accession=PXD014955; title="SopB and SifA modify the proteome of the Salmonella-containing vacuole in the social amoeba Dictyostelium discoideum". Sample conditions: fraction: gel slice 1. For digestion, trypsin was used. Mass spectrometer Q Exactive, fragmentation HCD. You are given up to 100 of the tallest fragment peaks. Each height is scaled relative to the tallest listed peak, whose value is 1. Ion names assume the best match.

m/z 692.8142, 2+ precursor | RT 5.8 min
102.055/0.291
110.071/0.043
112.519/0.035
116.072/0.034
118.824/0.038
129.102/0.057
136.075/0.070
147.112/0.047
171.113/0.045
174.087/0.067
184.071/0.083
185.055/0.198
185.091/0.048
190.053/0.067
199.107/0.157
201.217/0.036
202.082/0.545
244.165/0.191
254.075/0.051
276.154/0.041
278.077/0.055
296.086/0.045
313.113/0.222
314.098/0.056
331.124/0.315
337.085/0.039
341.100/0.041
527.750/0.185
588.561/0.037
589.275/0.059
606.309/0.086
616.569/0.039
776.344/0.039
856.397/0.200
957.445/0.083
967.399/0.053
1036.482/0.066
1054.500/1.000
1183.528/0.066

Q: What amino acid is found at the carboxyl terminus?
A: Lysine, written K.

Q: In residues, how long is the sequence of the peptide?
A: Peptide length = 13 residues.

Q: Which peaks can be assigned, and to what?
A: {"147.112": "y1 +K", "244.165": "y2 +P", "606.309": "y6", "856.397": "y8 +YS", "957.445": "y9 +T", "1054.500": "y10 +P", "527.750": "y10++", "1183.528": "y11 +Q[+0.9840]", "202.082": "b2 +NS", "331.124": "b3 +Q[+0.9840]", "967.399": "b9", "129.102": "y1-H2O", "589.275": "y6-NH3", "1036.482": "y10-H2O", "184.071": "b2-H2O", "185.055": "b2-NH3", "313.113": "b3-H2O", "314.098": "b3-NH3", "174.087": "a2", "171.113": "internal PT-CO", "185.091": "internal SP", "199.107": "internal PT", "136.075": "immonium Y"}

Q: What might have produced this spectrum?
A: NSQ[+0.9840]PTYSTSSSPK
Match probability: 99%

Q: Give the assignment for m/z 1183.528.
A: It is y11 at m/z 1183.528: the last 11 residues (QPTYSTSSSPK), charge 1+.

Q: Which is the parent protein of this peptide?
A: NPC1 protein (npcA, Q9TVK6, Dictyostelium discoideum), residues 891 to 903.